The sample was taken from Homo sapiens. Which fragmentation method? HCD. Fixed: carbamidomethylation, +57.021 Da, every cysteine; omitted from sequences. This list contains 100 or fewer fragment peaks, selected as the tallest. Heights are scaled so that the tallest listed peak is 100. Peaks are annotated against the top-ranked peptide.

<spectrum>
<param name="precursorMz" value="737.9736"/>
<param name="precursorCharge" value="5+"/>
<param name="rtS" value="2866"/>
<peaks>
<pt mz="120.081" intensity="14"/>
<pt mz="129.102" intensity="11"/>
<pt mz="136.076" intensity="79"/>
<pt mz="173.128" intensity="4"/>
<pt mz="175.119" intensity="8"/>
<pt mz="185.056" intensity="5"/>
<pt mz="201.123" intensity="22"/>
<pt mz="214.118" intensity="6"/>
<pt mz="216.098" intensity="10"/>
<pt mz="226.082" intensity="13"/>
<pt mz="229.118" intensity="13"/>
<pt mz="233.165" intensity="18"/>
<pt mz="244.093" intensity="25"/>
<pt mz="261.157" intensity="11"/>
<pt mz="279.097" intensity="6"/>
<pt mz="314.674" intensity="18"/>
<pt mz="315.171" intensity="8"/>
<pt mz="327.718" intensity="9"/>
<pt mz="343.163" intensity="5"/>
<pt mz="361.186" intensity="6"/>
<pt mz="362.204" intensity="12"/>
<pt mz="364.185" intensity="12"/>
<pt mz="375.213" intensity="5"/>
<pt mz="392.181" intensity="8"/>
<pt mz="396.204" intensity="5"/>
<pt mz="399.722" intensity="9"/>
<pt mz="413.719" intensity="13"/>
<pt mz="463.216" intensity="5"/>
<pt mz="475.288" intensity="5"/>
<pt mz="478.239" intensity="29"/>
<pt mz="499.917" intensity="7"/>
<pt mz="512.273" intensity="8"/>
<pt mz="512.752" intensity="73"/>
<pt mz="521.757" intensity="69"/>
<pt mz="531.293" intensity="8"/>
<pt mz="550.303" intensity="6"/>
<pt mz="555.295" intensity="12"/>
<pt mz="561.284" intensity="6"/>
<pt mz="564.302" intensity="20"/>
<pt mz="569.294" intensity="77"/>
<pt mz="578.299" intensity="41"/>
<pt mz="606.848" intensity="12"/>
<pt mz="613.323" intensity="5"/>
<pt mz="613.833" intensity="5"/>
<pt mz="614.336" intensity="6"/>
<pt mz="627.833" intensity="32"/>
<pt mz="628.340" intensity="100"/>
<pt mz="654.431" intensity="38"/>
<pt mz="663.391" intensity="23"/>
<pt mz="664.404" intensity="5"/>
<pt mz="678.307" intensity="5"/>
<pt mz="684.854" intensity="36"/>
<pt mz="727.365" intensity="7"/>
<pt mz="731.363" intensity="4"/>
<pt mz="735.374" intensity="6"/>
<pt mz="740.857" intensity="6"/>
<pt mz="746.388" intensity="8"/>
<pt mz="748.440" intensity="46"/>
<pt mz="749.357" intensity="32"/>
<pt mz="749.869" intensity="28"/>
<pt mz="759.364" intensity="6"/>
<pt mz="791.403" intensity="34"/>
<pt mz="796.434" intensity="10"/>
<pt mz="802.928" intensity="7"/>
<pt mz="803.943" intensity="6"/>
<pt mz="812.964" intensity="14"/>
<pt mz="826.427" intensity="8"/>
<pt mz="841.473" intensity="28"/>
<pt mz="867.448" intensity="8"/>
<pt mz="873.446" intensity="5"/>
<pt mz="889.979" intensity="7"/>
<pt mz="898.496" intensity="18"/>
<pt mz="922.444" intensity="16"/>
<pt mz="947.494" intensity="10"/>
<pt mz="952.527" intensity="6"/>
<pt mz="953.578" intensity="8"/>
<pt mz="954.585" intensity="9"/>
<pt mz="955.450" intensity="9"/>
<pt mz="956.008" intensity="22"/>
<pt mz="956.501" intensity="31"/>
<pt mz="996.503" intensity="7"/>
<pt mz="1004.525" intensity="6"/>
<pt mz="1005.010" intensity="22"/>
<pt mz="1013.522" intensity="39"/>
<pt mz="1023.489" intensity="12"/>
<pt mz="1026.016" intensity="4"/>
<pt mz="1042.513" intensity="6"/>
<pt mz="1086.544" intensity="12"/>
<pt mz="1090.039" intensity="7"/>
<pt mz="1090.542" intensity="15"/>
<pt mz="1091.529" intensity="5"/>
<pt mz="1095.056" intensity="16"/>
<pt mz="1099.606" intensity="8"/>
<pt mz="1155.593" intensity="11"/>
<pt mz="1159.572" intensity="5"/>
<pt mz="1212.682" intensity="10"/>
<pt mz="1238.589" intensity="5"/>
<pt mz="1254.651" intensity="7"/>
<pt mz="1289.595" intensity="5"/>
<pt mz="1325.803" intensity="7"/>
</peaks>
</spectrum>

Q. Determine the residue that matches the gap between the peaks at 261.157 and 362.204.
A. The difference is 101.047, which corresponds to threonine (T), residue mass 101.048.

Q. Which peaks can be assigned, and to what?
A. y2 at 261.157 | y3 at 362.204 | y4 at 475.288 | y7 at 796.434 | y8 at 952.527 | y9 at 1099.606 | y9(2+) at 550.303 | y10 at 1212.682 | y10(2+) at 606.848 | y11(2+) at 663.391 | y13(2+) at 748.440 | y14(2+) at 812.964 | y15(2+) at 841.473 | y16(2+) at 898.496 | y17(2+) at 956.008 | y18(2+) at 1013.522 | y19(2+) at 1095.056 | y20(2+) at 1159.572 | b3 at 375.213 | b4 at 512.273 | b5 at 613.323 | b6 at 727.365 | b6(2+) at 364.185 | b7 at 826.427 | b7(2+) at 413.719 | b8(2+) at 478.239 | b9 at 1042.513 | b9(2+) at 521.757 | b10 at 1155.593 | b10(2+) at 578.299 | b11 at 1254.651 | b11(2+) at 627.833 | b12(2+) at 684.854 | b13(3+) at 499.917 | b26(3+) at 996.503 | y1-H2O at 129.102 | y16-NH3(2+) at 889.979 | y17-NH3(2+) at 947.494 | y18-H2O(2+) at 1004.525 | y18-NH3(2+) at 1005.010 | y19-NH3(2+) at 1086.544 | b9-H2O(2+) at 512.752 | b10-H2O(2+) at 569.294 | b13-NH3(2+) at 740.857 | int. SL-CO at 173.128 | int. SL at 201.123 | int. NV at 214.118 | int. TN at 216.098 | int. NE-H2O at 226.082 | int. VE at 229.118 | int. NE at 244.093 | int. YD at 279.097 | int. NVE at 343.163 | F immonium at 120.081 | Y immonium at 136.076

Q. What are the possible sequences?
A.
1. RFAHTNVESLVNEYDDNGEGIILFRPSHLTNK (prob. 99%)

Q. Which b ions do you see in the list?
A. b3, b4, b5, b6, b7, b8, b9, b10, b11, b12, b13 and b26.

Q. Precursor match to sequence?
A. Theoretical m/z 737.9730; mass error +0.9 ppm.